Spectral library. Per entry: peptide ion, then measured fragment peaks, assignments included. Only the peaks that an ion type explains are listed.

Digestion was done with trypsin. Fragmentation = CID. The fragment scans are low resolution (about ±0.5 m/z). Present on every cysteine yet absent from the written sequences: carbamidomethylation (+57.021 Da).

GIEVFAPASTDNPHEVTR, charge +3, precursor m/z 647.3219
300.2 37 b3
399.3 56 b4
400.4 15 b4 isotope
486.3 34 y4-H2O
504.3 23 y4
518.4 52 a5
653.5 28 y12-H2O 2+
662.6 844 y12 2+
698.1 587 y13 2+
771.7 999 y14 2+
821.2 325 y15 2+
852.5 31 y7
885.8 181 y16 2+
Conf.: 99%

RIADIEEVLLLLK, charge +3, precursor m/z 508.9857
260.2 308 y2
285.2 39 b5 2+
300.3 41 y5 2+
324.2 63 b3-NH3
349.9 305 b6 2+ or y6 2+
373.4 467 y3
374.3 97 y3 isotope
486.4 26 y4
520.5 375 b9 2+
569.3 782 b5
570.3 192 b5 isotope
577.0 722 b10 2+
599.4 886 y5
600.4 295 y5 isotope
633.5 799 b11 2+
690.1 392 b12 2+
698.5 859 y6
699.5 293 y6 isotope
827.5 999 b7 or y7
926.6 118 b8
927.5 58 b8 isotope
956.7 26 y8
1039.6 40 b9
Conf.: 99%

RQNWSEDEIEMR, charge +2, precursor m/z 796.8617
289.2 61 y2-NH3
306.2 560 y2
548.2 361 y4
549.2 124 y4 isotope
557.3 47 a4
585.3 58 b4
655.3 64 b5-NH3
659.3 429 y5-H2O
672.2 53 b5
677.4 90 y5
801.3 74 b6
898.5 71 b7-H2O
899.3 318 b7-NH3
900.3 113 b7-NH3 isotope
916.4 999 b7
917.4 427 b7 isotope
1008.5 131 y8
1009.4 89 y8 isotope
1017.3 53 a8
1028.4 102 b8-NH3
1029.4 76 b8-NH3 isotope
1045.4 462 b8
1046.3 216 b8 isotope
1141.5 49 b9-NH3
1158.5 133 b9
1159.5 77 b9 isotope
1194.5 72 y9
1259.5 91 a10
1270.5 215 b10-NH3
1271.5 135 b10-NH3 isotope
1287.5 637 b10
1288.5 439 b10 isotope
1308.6 111 y10
1309.5 73 y10 isotope
1390.5 47 a11
1418.6 150 b11
1436.6 146 y11
1437.7 84 y11 isotope
Conf.: 99%